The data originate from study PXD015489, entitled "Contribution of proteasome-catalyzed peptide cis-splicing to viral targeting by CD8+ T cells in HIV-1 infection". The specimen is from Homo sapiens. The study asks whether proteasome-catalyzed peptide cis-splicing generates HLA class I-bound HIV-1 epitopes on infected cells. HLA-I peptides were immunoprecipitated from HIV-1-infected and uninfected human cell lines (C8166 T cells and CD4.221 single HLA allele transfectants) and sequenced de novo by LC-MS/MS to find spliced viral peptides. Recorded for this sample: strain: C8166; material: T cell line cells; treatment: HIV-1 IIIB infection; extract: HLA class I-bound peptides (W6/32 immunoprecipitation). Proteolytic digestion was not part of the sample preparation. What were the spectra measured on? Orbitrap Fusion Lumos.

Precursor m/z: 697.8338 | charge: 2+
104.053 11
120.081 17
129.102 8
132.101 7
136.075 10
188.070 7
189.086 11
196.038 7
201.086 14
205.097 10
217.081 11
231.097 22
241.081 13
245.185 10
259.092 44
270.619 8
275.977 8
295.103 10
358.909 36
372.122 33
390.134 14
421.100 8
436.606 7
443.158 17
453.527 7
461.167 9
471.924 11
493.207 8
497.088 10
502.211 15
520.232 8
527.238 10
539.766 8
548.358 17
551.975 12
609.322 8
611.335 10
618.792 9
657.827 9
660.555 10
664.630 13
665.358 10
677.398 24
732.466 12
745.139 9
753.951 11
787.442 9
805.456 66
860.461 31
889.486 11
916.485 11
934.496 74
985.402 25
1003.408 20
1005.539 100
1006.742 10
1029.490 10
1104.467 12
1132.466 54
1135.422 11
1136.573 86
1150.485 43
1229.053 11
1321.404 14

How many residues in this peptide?
Residue count: 11.

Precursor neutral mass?
1393.653 Da, obtained as 2 × (m/z − 1.00728).

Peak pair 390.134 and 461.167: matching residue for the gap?
The interval measures 71.033 and matches alanine (A), residue mass 71.037.

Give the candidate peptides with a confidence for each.
- EEMAEQERFLL 0.99

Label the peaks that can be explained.
1005.54 y8; 1136.57 y9; 934.50 y7; 805.46 y6; 1132.47 b9-H2O; 259.09 b2; 1150.49 b9; 372.12 b3-H2O; 985.40 b8-H2O; 677.40 y5; 231.10 a2; 1003.41 b8; 443.16 b4-H2O; 548.36 y4; 120.08 imm F; 502.21 b8^2+; 390.13 b3; 201.09 internal AE; 241.08 b2-H2O; 104.05 imm M; 916.49 y7-H2O; 245.19 y2; 787.44 y6-H2O; 461.17 b4; 493.21 b8-H2O^2+; 132.10 y1

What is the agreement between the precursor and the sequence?
m/z (calc) = 697.8347; error = -1.2 ppm.

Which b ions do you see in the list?
b2, b3, b4, b8 and b9.

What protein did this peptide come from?
Nuclear pore complex protein Nup133 (NUP133, Q8WUM0), residues 993 to 1003.

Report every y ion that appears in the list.
y1, y2, y4, y5, y6, y7, y8 and y9.